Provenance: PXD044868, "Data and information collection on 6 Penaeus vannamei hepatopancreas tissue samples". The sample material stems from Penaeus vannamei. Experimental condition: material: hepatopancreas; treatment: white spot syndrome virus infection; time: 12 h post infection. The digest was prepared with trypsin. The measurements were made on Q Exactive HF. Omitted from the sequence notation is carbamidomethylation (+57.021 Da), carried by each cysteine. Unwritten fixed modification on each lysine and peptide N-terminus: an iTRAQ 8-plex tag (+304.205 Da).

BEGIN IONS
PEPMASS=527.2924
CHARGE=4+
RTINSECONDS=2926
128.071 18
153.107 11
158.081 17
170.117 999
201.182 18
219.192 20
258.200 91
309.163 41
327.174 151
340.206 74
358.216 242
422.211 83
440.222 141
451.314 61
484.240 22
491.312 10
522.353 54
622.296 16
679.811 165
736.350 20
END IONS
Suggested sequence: FDREDFEDLLAK - high, 90%
Modified residues: only the fixed ones; Formula: C81[13C]14H148N22[15N]2O29; Precursor mass error: +7.1 ppm; Bond coverage: 6 of 11; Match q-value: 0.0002; Neutral mass: 2105.140 Da; Order not fixed by the main ion series: F1-D5, F6-E7
Assignments: y1 451.314, b5++ 484.240, y2 522.353, b7++ 622.296, b8++ 679.811, b9++ 736.350